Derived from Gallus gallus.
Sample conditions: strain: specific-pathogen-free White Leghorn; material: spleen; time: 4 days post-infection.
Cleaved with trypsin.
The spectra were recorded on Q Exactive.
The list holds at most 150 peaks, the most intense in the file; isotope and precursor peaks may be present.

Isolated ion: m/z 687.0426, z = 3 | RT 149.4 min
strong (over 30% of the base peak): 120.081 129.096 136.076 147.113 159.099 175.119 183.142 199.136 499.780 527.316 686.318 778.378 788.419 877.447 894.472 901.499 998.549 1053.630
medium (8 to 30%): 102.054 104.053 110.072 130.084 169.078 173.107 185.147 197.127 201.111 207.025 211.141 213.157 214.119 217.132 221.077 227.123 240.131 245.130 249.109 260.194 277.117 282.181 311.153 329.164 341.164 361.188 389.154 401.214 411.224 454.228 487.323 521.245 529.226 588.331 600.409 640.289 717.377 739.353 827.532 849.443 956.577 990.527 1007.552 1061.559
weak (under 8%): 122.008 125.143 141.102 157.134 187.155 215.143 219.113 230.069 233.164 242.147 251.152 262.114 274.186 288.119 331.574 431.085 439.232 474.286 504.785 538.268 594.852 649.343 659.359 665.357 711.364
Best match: KEMIFEVLAPLAENDVIK
Conf.: high
Also possible: nothing close
Formula: C94H155N21O28S; Calculated mass: 2058.1071 Da; Bond coverage: 12 of 17; Measured neutral mass: 2058.106 Da
Fragment ions:
- immonium E, 102.054
- immonium M, 104.053
- immonium F, 120.081
- y1-NH3, 130.084
- y1, 147.113
- b2-H2O, 240.131
- y2, 260.194
- internal LAP, 282.181
- a3, 361.188
- internal PLAE, 411.224
- b7²⁺, 439.232
- y4, 474.286
- y9²⁺, 499.780
- internal EMIF, 521.245
- y5, 588.331
- internal PLAEND, 640.289
- b5, 649.343
- y6, 717.377
- b6, 778.378
- y7, 788.419
- b7, 877.447
- y8, 901.499
- b8, 990.527
- y9, 998.549
- b9, 1061.559